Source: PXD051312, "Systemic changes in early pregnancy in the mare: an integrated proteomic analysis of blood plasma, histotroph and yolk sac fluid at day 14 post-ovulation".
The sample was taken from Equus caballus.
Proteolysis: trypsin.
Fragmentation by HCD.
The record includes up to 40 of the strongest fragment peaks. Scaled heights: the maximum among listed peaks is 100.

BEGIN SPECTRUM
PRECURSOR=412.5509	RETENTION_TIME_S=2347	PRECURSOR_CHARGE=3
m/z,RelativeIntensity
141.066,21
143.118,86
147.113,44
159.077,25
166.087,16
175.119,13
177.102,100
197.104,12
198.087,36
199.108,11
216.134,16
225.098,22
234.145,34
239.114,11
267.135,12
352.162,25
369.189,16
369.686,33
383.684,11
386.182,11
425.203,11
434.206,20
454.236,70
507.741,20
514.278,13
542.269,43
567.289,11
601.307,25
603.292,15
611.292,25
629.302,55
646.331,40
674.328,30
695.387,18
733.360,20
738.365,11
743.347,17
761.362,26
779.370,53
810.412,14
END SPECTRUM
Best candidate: ASGIPDRFSASK
Certainty: 0.99
Formula: C53H86N16O18 | Calculated mass: 1234.6306 Da | Precursor error: +0.2 ppm | Bond coverage: 6 of 11 | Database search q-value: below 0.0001 | Species: Equus caballus | Precursor neutral mass: 1234.631 Da
Marked peaks: y8++ = 454.236 | y1 = 147.113 | b3-H2O = 198.087 | y2 = 234.145 | internal PDRFSA = 674.328 | b2 = 159.077 | b2-H2O = 141.066 | y6 = 695.387 | internal PDR = 369.189 | y2-H2O = 216.134 | internal PDRFS = 603.292 | y7 = 810.412